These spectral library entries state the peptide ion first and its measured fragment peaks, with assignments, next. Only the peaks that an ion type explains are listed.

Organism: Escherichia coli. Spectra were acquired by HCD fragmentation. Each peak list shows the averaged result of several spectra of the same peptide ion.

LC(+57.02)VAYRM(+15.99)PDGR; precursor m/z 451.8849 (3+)
> 133.043 (0.076) imm. C(cam)
> 136.076 (0.228) imm. Y
> 175.119 (0.318) y1
> 232.141 (1.000) y2
> 246.128 (0.137) a2
> 274.122 (0.318) b2
> 459.233 (0.301) y8-CH4SO++
> 491.232 (0.321) y8++
> 508.767 (0.901) y9-CH4SO++
> 540.766 (0.574) y9++
> 588.783 (0.712) y10-CH4SO++
> 620.781 (0.437) y10++
Confidence: almost certain, 99%

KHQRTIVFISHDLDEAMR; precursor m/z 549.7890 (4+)
> 175.119 (0.548) y1
> 493.721 (0.645) y8++
> 506.237 (0.387) y4
> 537.236 (0.893) y9++
> 593.780 (0.650) y10++
> 621.266 (0.257) y5
> 667.313 (0.708) y11++
> 716.848 (1.000) y12++
> 734.351 (0.407) y6
> 849.378 (0.903) y7
> 986.435 (0.470) y8
> 1073.469 (0.974) y9
> 1186.551 (0.330) y10
Confidence: almost certain, 99%